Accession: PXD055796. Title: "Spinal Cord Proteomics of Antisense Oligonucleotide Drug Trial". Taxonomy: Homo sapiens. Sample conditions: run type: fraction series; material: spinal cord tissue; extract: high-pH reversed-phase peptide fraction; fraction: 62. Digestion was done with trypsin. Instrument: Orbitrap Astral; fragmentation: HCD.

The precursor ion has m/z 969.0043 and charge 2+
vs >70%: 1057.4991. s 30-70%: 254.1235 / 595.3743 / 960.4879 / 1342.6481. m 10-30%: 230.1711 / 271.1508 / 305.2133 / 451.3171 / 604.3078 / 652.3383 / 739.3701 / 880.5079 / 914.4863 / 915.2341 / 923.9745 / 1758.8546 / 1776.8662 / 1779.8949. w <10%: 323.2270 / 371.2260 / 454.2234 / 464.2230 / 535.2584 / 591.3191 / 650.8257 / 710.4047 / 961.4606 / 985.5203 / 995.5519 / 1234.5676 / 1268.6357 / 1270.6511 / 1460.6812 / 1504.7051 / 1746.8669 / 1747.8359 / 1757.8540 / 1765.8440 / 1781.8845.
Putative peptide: NRPTSISWDGLDSGK[TMTpro]
How sure: 0.99
Modifications: a TMTpro tag on K15
Chemical formula: C77[13C]7H134N22[15N]2O28
Calculated mass: 1935.9975 Da
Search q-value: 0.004
Protein: Phosphatidylethanolamine-binding protein 1 (PEBP1, P30086)
Taxon: Homo sapiens
Precursor neutral mass: 1935.994 Da
Residues whose order the peaks leave open: N1-R2, P3-I6, G10-L11, S13-G14
Annotated peaks:
y1 451.3171
y3 595.3743
y4 710.4047
y6 880.5079
y7 995.5519
y8 2+ 591.3191
y9 1268.6357
b2 271.1508
b9 1057.4991
b12 1342.6481
b2-NH3 254.1235
b6-NH3 652.3383
b7-NH3 739.3701
prec-NH3 2+ 960.4879
cleaved tag 305.2133